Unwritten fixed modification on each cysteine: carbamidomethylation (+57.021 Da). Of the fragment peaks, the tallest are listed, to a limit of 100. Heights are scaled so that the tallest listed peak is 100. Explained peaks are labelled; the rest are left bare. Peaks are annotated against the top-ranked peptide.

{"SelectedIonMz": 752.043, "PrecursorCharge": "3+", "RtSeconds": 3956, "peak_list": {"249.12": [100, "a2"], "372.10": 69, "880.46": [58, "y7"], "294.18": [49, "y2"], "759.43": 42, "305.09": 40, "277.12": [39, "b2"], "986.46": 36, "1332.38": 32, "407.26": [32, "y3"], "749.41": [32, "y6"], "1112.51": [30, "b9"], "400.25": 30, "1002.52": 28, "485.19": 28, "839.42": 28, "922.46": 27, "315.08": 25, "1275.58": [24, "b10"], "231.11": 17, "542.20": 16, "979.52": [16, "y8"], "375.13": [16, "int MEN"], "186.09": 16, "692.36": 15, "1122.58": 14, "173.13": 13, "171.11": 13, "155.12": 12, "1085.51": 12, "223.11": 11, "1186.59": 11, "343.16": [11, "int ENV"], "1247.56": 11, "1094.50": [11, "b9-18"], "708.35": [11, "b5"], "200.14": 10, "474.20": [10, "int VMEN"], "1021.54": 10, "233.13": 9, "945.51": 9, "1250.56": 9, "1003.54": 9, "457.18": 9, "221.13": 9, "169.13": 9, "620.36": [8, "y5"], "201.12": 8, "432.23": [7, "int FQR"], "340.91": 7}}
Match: FEFQRPYGSYVMENVLFK
Estimated probability: 99%
Modified residues: none
Neutral mass: 2253.107 Da

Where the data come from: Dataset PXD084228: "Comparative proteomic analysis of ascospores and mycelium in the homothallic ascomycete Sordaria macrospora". The sample was taken from Sordaria macrospora. Sample details: genotype: wild type; medium: SWG medium. Proteins were proteolysed with trypsin. MS instrument: Q Exactive HF | fragmentation: HCD.